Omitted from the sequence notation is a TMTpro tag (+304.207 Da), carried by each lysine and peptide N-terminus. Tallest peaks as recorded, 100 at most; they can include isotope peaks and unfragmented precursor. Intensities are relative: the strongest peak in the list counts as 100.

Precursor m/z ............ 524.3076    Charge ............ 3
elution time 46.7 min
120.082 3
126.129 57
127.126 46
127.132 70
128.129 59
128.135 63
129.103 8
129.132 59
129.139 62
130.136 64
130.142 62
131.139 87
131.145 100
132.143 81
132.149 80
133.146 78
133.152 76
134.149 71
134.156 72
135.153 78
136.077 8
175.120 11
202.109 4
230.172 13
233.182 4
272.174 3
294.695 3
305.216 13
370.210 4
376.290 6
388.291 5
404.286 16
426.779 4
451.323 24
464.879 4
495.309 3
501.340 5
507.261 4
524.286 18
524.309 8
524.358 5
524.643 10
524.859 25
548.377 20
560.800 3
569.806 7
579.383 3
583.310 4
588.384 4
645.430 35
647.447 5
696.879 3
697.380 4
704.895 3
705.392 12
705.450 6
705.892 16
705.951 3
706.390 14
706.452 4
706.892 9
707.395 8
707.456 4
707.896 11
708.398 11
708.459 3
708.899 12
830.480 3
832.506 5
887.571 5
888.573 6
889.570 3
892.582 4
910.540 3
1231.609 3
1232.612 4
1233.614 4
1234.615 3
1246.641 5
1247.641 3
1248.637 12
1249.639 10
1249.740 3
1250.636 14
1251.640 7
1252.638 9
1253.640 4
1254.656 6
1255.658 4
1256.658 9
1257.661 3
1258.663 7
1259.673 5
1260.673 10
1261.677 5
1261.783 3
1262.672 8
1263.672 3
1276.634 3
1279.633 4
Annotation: 451.323 -> y1 +K, 588.384 -> y2 +H, 294.695 -> y2^2, 832.506 -> y4 +PF, 583.310 -> b2 +YD, 370.210 -> b3^2 +R, 560.800 -> b6^2 +PFH, 524.309 -> prec^3, 120.082 -> F immonium, 136.077 -> Y immonium, 305.216 -> tag ion, 126.129 -> tag reporter, 127.126 -> tag reporter, 127.132 -> tag reporter, 128.129 -> tag reporter, 128.135 -> tag reporter, 129.132 -> tag reporter, 129.139 -> tag reporter, 130.136 -> tag reporter, 130.142 -> tag reporter, 131.139 -> tag reporter, 131.145 -> tag reporter, 132.143 -> tag reporter, 132.149 -> tag reporter, 133.146 -> tag reporter, 133.152 -> tag reporter, 134.149 -> tag reporter, 134.156 -> tag reporter, 135.153 -> tag reporter, 524.643 -> prec^3 M+1
Top hit: YDRPFHK
Assignment confidence: probable
Modifications: only the fixed ones
Precursor error: +6.2 ppm
Intensity explained: 73%
Bonds covered: 4 of 6
Residues the ladder does not order: Y1-D2, P4-F5

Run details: Taxon: Mus musculus. The sample: run type: fraction series; material: hippocampus; fraction: 9. enzyme=trypsin. Which instrument and fragmentation? Orbitrap Exploris 480 and HCD.